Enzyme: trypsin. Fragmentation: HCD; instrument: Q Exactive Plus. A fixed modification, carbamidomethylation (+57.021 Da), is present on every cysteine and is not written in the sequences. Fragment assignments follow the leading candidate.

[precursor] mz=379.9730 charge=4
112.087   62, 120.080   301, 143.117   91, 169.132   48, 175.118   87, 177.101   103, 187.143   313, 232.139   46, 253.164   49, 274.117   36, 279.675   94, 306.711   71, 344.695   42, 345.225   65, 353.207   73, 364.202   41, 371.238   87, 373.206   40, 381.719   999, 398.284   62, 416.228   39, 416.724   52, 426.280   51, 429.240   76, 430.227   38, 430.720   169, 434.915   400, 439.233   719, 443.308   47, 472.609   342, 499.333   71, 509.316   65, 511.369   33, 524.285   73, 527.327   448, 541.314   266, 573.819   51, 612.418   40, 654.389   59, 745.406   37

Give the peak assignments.
y1 +R (175.118) | y2 +G (232.139) | y3 +I (345.225) | y5^2 +GR (279.675) | y6^2 +F (353.207) | y7^2 +G (381.719) | y8^2 +N(+0.98) (439.233) | y10^2 +GI (524.285) | y11^2 +V (573.819) | y12^3 +R (434.915) | y13^3 +I (472.609) | b3 +TIR (371.238) | b5 +VG (527.327) | y5-NH3 (541.314) | y6-NH3^2 (344.695) | y7-NH3 (745.406) | y7-NH3^2 (373.206) | y8-NH3^2 (430.720) | b5-H2O (509.316) | a2 (187.143) | a5 (499.333) | internal IRVG (426.280) | R-NH3 immonium (112.087) | F immonium (120.080)

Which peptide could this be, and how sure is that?
TIRVGIN(+0.98)GFGRIGR [near certain, 99%]

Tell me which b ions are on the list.
b3 and b5.

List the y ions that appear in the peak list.
y1, y2, y3, y5, y6, y7, y8, y10, y11, y12 and y13.